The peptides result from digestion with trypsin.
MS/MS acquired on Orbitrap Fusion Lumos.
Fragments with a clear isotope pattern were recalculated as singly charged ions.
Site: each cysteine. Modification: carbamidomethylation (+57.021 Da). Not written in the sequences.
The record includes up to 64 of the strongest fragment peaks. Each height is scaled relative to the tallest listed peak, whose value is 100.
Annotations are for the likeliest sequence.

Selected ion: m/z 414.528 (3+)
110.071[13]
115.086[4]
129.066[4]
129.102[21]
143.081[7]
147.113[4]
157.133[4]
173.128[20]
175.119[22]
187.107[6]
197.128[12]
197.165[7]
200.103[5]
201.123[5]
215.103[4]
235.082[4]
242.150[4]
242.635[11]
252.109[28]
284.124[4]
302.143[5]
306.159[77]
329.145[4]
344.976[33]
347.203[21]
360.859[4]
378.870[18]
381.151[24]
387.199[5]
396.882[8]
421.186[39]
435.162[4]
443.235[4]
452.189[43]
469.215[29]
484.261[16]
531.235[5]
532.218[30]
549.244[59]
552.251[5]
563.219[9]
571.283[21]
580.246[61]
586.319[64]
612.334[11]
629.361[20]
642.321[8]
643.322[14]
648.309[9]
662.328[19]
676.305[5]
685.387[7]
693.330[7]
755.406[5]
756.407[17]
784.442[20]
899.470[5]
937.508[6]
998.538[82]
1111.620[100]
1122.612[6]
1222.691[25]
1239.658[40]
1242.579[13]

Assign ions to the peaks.
175.119 -> y1+ +R, 306.159 -> y2+ +M, 421.186 -> y3+ +D, 549.244 -> y4+ +Q, 662.328 -> y5+ +I, 252.109 -> b2+ +NH, 381.151 -> b3+ +E, 452.189 -> b4+ +A, 580.246 -> b5+ +Q, 693.330 -> b6+ +I, 531.235 -> y4-H2O+, 532.218 -> y4-NH3+, 235.082 -> b2-NH3+, 435.162 -> b4-NH3+, 563.219 -> b5-NH3+, 676.305 -> b6-NH3+, 552.251 -> a5+, 329.145 -> internal-EAQ, 110.071 -> imm H

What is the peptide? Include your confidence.
NHEAQIQDMR
Posterior probability: 99%
Not ruled out: nothing close

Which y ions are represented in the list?
y1, y2, y3, y4 and y5.

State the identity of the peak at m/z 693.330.
m/z 693.330 represents b6+, namely the first 6 residues (NHEAQI), charge 1+.

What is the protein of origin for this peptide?
Myosin-10 (MYH10, P35580), residues 1189 to 1198.